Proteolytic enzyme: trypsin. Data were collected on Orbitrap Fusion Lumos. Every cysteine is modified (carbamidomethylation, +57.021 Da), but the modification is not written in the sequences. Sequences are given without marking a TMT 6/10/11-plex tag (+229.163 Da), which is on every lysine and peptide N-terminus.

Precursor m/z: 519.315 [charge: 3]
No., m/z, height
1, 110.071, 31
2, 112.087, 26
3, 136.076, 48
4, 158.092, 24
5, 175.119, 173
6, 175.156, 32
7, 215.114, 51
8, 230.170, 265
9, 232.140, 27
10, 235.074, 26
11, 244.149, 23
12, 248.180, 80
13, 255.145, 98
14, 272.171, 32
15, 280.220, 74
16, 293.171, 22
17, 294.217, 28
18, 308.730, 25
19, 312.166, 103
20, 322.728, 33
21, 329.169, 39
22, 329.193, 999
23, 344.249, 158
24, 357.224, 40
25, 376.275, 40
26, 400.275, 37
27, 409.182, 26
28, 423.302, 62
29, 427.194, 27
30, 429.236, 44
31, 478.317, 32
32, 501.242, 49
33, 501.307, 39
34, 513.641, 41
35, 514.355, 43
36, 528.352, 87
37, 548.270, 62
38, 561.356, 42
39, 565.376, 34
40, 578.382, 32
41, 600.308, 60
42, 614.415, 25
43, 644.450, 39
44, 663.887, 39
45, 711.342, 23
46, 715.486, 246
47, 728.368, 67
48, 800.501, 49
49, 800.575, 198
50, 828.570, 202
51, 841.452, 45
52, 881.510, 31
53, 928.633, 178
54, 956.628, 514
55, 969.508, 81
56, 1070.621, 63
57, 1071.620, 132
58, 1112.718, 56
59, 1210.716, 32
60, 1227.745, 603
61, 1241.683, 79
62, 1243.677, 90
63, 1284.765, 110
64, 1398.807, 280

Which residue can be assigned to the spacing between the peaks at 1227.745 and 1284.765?
Measured gap 57.020 versus residue mass 57.021: a match to glycine (G).

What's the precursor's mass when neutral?
1554.923 Da; that is (m/z − 1.00728) times 3.

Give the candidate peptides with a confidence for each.
KGALQVGDGPR, near certain, 99%

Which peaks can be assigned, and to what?
immonium R-NH3 = 112.087 | y1-NH3 = 158.092 | y1 = 175.119 | tag ion = 230.170 | y2-NH3 = 255.145 | y2 = 272.171 | b1^2 = 294.217 | y3-NH3 = 312.166 | b2^2 = 322.728 | y3 = 329.193 | y4-NH3 = 427.194 | y5 = 501.242 | precursor-NH3^3 = 513.641 | b6^2 = 528.352 | y6 = 600.308 | b2 = 644.450 | y7-NH3 = 711.342 | b3 = 715.486 | y7 = 728.368 | a4 = 800.575 | b4 = 828.570 | y8 = 841.452 | a5 = 928.633 | b5 = 956.628 | y10 = 969.508 | b7 = 1112.718 | b8-NH3 = 1210.716 | b8 = 1227.745 | b9 = 1284.765

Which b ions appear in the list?
b1, b2, b3, b4, b5, b6, b7, b8 and b9.

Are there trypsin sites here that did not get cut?
Cleavage did not occur after K1; the total is 1.

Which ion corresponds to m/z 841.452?
At m/z 841.452: y8, corresponding to the last 8 residues (LQVGDGPR), charge 1+.

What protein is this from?
Agrin (Agrn, A2ASQ1), residues 1617 to 1627.